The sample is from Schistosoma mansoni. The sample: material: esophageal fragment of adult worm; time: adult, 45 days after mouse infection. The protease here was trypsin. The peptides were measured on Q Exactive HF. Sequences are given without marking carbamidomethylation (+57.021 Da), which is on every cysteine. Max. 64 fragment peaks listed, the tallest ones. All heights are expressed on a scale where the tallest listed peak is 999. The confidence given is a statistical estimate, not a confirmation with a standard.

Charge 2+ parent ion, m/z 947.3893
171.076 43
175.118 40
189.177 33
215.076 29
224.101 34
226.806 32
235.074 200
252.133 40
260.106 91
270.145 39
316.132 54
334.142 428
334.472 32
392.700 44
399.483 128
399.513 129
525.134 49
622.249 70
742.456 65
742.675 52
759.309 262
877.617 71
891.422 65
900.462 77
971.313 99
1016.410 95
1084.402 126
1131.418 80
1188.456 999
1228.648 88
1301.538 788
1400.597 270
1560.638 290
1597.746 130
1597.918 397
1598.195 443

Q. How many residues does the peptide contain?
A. Residues: 16.

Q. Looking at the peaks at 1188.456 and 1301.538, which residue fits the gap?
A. gap=113.082; residue=leucine or isoleucine (L/I); residue mass=113.084

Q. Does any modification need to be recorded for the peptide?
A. Yes, the peptide is modified: oxidation on M1.

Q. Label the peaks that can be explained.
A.
mz,ion
622.249,y5
759.309,y6
1016.410,y8
1188.456,y10
1301.538,y11
1400.597,y12
1560.638,y13
235.074,b2
334.142,b3
171.076,b2-CH4SO
270.145,b3-CH4SO
316.132,b3-H2O
260.106,int(VC)

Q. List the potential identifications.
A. M[Oxidation]SVCVLGDEQHCDEAK (confidence 99%)

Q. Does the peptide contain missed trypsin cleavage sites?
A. Missed cleavages: none.

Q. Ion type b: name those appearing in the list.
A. b2 and b3.

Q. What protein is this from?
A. Large ribosomal subunit protein uL1 (G4VJT2), residues 63 to 78; the same sequence is also encoded elsewhere (other genes: 1).